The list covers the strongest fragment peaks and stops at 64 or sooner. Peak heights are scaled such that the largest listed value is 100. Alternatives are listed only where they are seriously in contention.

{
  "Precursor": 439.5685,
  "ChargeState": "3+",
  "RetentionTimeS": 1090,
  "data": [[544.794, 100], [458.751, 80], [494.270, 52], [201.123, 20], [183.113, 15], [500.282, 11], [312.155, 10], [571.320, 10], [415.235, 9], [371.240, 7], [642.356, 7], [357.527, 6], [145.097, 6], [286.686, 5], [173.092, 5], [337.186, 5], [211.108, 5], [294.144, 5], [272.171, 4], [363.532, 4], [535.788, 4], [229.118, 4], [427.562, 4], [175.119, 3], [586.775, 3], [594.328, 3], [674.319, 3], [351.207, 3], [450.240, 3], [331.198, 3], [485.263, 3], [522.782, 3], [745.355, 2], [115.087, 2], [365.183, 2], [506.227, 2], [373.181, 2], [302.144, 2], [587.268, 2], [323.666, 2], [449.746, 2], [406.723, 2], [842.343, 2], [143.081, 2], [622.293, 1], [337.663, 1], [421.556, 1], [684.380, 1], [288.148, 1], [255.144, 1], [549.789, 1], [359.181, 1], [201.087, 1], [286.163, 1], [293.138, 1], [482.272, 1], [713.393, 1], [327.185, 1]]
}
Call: EVTASQEARGLR
Posterior probability: 0.99
Calculated mass: 1315.6844 Da
Mass error: -0.6 ppm
Cleavages seen: 8 of 11
Fragment ions:
mz,ion
175.119,y1+ +R
286.686,y5++
351.207,y6++ +E
415.235,y7++ +Q
458.751,y8++ +S
494.270,y9++ +A
544.794,y10++ +T
363.532,y10+++
594.328,y11++ +V
229.118,b2+ +EV
684.380,y6-NH3+
406.723,y7-NH3++
449.746,y8-H2O++
450.240,y8-NH3++
485.263,y9-H2O++
535.788,y10-H2O++
211.108,b2-H2O+
312.155,b3-H2O+
201.123,a2+
145.097,internal TA-CO
173.092,internal TA
201.087,internal EA

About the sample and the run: Conditions of this sample: run type: standard. Peptides were fragmented with HCD. Material: synthetic peptides.